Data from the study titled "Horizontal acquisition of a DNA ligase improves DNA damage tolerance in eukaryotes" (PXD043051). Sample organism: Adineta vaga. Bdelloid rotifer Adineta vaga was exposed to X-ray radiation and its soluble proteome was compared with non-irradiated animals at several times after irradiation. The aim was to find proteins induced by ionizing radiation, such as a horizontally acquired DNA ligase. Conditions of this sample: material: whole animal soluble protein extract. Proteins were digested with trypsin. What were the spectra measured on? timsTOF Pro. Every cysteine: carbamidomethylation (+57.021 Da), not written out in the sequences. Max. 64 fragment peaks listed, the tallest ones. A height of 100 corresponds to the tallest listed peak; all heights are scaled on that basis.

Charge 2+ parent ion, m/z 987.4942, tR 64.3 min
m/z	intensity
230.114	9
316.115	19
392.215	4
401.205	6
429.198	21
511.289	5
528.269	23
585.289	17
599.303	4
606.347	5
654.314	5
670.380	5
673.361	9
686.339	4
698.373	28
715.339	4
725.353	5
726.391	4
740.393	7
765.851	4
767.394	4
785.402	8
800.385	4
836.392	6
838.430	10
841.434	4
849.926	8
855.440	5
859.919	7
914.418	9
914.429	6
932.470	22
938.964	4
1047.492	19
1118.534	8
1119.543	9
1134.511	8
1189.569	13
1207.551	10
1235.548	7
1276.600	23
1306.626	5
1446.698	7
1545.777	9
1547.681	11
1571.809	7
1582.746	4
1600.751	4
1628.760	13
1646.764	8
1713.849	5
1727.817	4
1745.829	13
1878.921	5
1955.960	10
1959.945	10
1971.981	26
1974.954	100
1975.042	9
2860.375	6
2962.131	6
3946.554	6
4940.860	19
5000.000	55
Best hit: DAEIVGLSAADPNDATSSLK
Posterior probability: 0.99
Elemental formula: C82H136N22O34
Monoisotopic mass: 1972.9589 Da
Mass error: +7.6 ppm
Share of listed intensity explained: 38%
Backbone bonds with an ion: 10 of 19
Residues the ladder does not order: D1-E3, P12-D14, A15-K20
Marked peaks: 230.11 [int(SAA)], 316.12 [b3], 401.21 [a4], 429.20 [b4], 528.27 [b5], 585.29 [b6], 606.35 [y6], 670.38 [a7], 686.34 [y14-H2O++], 698.37 [b7], 715.34 [y15-NH3++], 767.39 [b8-H2O], 785.40 [b8], 838.43 [b9-H2O], 932.47 [y9], 1047.49 [y10], 1118.53 [y11], 1119.54 [y11 13C], 1189.57 [y12], 1276.60 [y13], 1446.70 [y15], 1545.78 [y16]